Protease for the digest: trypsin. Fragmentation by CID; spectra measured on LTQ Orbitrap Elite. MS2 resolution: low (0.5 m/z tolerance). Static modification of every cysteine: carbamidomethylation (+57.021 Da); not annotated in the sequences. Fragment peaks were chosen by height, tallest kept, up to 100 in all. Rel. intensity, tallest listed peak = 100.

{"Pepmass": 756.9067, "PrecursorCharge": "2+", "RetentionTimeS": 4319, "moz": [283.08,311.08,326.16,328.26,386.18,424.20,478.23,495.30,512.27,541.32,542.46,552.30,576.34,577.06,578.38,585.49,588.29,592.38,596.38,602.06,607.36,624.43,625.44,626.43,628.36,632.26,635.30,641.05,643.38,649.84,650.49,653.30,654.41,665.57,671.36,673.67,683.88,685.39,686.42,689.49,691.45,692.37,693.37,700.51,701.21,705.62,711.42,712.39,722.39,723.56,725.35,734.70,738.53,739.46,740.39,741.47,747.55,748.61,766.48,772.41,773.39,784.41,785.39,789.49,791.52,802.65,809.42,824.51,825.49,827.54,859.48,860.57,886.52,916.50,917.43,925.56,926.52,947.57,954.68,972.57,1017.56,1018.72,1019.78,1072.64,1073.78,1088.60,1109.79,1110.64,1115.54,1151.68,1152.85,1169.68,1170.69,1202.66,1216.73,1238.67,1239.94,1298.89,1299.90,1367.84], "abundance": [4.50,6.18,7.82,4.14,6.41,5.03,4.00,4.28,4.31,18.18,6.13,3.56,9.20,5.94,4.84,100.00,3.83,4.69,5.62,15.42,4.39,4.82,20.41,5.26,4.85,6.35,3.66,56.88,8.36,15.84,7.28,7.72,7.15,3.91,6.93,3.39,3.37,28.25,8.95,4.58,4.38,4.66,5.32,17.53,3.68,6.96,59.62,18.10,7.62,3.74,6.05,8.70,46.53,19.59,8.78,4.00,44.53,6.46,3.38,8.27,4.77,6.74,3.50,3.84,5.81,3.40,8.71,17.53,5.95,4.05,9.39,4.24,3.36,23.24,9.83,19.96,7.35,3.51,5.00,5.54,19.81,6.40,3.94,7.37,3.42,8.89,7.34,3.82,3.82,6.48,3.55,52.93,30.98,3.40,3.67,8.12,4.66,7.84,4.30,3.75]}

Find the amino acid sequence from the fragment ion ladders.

The neutral mass is 1511.799 Da for the 2+ precursor at m/z 756.9067.

From the C-terminus, the y series, with water plus one proton (19.018) as its origin:
y? 541.32: +522.30 = residues left unassigned
y? 654.41: +113.09 = L/I
y? 711.42: +57.01 = G
y? 824.51: +113.09 = L/I
y? 925.56: +101.05 = T
y? 1072.64: +147.08 = F
y? 1169.68: +97.04 = P
Remainder from the last y ion to MH+: 343.13 = residues left unassigned

Start at 1.007 (a proton) and follow the b series from the N-terminus:
b? 588.29: +587.28 = residues left unassigned
b? 689.49: +101.20 = T
b? 859.48: +169.99 = tentatively A + V, or G + L/I, order unknown
b? 972.57: +113.09 = L/I
b? 1238.67: +266.10 = tentatively E + H, order unknown
Between the last b ion and the whole peptide (MH+ - H2O): 256.13 = perhaps K/Q + K/Q

Putting the steps together: [gap 343.13]PFTLGL[gap 266.10][gap 256.13]. This is not a full sequence. Read L as L or I.

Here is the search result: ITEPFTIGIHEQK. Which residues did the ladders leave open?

The gap of 343.13 is ITE, calculated 343.174.
The gap of 266.10 is HE, calculated 266.102.
The gap of 256.13 is QK, calculated 256.154.
The peptide's calculated mass is 1511.798 Da.

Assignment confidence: 99%
Peak annotations: 326.16 -> b3-18, 541.32 -> y4, 542.46 -> y4 M+1, 576.34 -> y10-18(2+), 585.49 -> y10(2+), 588.29 -> b5, 641.05 -> y11-18(2+), 649.84 -> y11(2+), 654.41 -> y5, 671.36 -> b6-18, 689.49 -> b6, 693.37 -> y6-18, 700.51 -> y12(2+), 711.42 -> y6, 712.39 -> y6 M+1, 747.55 -> p-18(2+), 784.41 -> b7-18, 785.39 -> b7-18 M+1, 824.51 -> y7, 825.49 -> y7 M+1, 859.48 -> b8, 860.57 -> b8 M+1, 925.56 -> y8, 926.52 -> y8 M+1, 972.57 -> b9, 1072.64 -> y9, 1073.78 -> y9 M+1, 1151.68 -> y10-18, 1152.85 -> y10-18 M+1, 1169.68 -> y10, 1170.69 -> y10 M+1, 1238.67 -> b11